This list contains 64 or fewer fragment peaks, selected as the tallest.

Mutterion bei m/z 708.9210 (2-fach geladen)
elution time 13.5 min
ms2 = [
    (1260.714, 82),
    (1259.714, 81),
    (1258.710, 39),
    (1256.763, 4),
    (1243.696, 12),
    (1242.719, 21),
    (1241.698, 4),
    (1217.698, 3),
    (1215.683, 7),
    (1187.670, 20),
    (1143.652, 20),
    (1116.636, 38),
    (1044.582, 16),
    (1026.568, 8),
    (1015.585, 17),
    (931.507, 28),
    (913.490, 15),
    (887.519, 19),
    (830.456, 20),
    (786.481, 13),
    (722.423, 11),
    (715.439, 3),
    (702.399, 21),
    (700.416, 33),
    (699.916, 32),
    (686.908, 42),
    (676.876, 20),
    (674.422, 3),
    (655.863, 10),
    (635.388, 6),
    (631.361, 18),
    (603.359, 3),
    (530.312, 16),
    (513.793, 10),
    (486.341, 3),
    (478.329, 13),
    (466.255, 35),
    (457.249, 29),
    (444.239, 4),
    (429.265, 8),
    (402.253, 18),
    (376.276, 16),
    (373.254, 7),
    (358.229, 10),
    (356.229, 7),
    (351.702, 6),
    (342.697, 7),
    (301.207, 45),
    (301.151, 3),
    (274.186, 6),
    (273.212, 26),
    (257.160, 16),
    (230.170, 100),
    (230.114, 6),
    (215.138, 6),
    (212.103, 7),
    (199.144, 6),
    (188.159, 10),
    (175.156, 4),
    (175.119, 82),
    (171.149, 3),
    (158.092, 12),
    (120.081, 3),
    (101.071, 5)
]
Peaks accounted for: 101.07 immonium Q, 158.09 y1-NH3+, 171.15 internal-VV-CO, 175.12 y1+, 199.14 internal-VV, 212.10 internal-TQ-H2O, 215.14 internal-TI, 230.11 internal-TQ, 230.17 intact tag, 257.16 y2-NH3+, 273.21 a1+, 274.19 y2+, 301.15 internal-QTA, 301.21 b1+, 356.23 y3-NH3+, 358.23 y6++, 373.25 y3+, 402.25 b2+, 486.34 y4+, 530.31 b3+, 631.36 b4+, 699.92 p-H2O++, 700.42 p-NH3++, 702.40 b5+, 715.44 y6+, 786.48 y7+, 830.46 b6+, 887.52 y8+, 913.49 b7-H2O+, 931.51 b7+, 1015.59 y9+, 1026.57 b8-H2O+, 1044.58 b8+, 1116.64 y10+, 1143.65 b9+, 1242.72 b10+
Candidates:
#1 [TMT6plex]-ATQTAQTIVVR 99%
Chemical formula: C58[13C]4H110N17[15N]O19
Monoisotopic mass: 1415.8299 Da
Precursor error: -1.7 ppm
Matched intensity: 59%
Cleavages seen: 10 of 10
Precursor neutral mass: 1415.827 Da

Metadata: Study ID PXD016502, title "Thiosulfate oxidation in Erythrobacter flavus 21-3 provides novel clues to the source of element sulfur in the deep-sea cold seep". The sample derives from Qipengyuania flava. Cells lysed in 8 M urea with sonication, reduced, alkylated and digested with trypsin; TMT labelled; high-pH reversed-phase fractionation into 18 fractions; nanoLC-MS/MS on a Q Exactive Plus with an EASY-nLC 1000. Recorded for this sample: strain: 21-3; genome: CP032228; material: cells; genotype: wild type; medium: 2216E marine broth in artificial seawater. The digestion used trypsin. Acquisition: HCD on Q Exactive Plus.